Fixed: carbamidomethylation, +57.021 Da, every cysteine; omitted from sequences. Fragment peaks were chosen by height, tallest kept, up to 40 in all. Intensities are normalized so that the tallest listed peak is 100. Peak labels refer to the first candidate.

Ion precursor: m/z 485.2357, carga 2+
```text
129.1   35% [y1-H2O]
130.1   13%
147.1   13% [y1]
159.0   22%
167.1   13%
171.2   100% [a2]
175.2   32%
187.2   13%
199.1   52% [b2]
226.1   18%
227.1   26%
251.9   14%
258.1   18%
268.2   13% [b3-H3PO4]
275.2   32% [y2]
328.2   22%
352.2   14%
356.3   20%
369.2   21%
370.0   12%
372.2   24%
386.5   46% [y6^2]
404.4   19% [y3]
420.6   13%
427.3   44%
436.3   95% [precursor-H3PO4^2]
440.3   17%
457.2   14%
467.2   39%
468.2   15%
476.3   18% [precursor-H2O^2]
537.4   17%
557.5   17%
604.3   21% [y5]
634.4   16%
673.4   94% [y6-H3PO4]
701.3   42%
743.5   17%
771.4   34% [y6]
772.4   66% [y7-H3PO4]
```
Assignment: VVS[+79.9663]SIEQK [favoured] / VVSS[+79.9663]IEQK [outside chance]
The site of the modification is ambiguous.

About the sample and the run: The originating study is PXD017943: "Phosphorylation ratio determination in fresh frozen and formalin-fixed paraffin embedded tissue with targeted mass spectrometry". Taxonomy: Homo sapiens. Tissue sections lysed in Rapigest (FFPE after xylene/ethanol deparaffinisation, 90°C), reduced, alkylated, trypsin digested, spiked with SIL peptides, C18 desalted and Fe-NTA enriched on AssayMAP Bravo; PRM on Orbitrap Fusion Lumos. Sample details: material: fresh frozen brain tissue; clinical group: glioblastoma multiforme. MS used: Orbitrap Fusion Lumos. The fragment scans are low resolution (about ±0.5 m/z).